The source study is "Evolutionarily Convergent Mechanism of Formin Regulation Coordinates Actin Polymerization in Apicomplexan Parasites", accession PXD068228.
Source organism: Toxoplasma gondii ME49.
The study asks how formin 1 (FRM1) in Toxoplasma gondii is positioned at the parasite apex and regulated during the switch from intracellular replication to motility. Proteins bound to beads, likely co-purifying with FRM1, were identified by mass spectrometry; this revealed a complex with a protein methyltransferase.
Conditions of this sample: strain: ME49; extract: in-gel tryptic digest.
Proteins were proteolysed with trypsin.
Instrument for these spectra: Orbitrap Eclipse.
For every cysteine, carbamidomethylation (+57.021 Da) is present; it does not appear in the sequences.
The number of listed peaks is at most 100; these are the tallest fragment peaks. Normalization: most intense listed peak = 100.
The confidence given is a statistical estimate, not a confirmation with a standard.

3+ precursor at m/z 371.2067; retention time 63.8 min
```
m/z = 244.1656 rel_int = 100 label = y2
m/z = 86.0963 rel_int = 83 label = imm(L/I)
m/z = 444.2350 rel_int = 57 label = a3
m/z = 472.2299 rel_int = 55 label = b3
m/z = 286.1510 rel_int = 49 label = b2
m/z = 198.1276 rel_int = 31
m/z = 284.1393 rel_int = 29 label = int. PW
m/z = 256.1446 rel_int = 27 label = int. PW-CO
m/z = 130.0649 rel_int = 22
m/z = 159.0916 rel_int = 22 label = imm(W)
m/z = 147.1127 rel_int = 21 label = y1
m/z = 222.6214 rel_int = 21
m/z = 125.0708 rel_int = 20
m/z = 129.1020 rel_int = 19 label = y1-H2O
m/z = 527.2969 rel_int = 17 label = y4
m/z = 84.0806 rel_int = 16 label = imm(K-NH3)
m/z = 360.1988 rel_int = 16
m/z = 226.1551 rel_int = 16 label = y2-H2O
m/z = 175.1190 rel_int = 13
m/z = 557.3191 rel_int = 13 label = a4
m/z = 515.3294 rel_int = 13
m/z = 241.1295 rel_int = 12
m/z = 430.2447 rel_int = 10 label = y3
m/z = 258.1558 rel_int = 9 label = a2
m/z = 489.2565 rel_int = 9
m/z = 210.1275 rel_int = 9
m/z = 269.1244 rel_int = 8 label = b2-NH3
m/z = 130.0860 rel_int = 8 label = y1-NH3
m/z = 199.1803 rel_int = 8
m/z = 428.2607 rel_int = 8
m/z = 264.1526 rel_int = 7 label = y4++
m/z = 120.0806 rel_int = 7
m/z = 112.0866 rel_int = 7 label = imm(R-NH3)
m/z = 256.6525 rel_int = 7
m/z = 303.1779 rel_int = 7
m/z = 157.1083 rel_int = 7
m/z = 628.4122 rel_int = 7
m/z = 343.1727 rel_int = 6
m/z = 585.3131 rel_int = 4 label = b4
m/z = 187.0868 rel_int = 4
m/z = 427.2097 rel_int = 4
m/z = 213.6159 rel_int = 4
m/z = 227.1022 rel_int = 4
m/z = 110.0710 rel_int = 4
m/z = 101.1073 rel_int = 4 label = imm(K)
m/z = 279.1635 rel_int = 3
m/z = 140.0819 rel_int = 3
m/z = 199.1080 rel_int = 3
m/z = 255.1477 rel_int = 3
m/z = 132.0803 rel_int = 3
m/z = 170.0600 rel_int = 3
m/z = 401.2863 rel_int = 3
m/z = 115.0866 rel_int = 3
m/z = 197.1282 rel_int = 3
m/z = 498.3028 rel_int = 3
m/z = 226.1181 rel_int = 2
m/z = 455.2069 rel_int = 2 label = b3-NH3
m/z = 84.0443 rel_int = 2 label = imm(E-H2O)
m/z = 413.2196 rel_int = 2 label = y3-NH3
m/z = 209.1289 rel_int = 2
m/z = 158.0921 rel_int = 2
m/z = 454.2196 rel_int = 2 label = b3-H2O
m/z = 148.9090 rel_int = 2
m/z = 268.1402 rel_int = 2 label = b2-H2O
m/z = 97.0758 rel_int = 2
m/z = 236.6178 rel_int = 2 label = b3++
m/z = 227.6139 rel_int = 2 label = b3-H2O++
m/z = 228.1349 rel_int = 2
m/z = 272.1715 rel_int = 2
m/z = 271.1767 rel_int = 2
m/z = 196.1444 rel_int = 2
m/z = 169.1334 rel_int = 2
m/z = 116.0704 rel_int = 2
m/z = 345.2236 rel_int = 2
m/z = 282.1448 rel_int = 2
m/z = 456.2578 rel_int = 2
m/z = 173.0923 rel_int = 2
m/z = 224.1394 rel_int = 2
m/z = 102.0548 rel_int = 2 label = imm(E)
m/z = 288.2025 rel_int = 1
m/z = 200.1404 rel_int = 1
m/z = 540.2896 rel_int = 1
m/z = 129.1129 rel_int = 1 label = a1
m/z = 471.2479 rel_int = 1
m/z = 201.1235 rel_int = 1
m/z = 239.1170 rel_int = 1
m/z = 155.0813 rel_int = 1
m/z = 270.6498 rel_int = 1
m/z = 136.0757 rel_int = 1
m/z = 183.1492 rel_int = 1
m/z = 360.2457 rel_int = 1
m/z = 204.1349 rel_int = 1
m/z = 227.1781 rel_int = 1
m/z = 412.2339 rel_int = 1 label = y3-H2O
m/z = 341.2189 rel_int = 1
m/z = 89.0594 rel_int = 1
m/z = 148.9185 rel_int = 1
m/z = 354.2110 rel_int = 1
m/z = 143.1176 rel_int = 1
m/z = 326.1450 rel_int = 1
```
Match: REWIPWPK [0.99]
Modified residues: none
Chemical formula: C55H78N14O11
Mass error: +0.7 ppm
Explained intensity: 65%
Bonds covered: 6 of 7
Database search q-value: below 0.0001
Precursor neutral mass: 1110.598 Da